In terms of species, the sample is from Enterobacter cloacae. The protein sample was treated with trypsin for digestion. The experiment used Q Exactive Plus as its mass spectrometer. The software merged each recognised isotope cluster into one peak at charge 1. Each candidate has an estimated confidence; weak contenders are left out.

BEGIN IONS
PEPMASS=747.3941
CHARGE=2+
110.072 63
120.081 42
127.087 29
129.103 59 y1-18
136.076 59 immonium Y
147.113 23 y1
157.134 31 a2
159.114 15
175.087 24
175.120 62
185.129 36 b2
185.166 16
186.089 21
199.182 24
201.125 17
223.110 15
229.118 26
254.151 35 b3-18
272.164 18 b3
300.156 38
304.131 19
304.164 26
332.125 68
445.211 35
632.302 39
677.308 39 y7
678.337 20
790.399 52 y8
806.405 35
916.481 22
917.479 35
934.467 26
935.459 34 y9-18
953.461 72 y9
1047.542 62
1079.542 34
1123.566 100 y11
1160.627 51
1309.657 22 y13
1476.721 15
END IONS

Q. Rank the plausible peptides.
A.
* IASVGLYLGDGDSVK: high, 99%

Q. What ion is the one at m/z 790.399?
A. m/z 790.399 corresponds to y8, i.e. the last 8 residues (LGDGDSVK), charge 1+.

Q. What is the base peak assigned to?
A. Ion y11 is the peak at m/z 1123.566: the last 11 residues (GLYLGDGDSVK), charge 1+.

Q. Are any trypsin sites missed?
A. No missed sites.

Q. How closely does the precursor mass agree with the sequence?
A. The calculated m/z comes out at 747.3959, for an error of -2.5 ppm.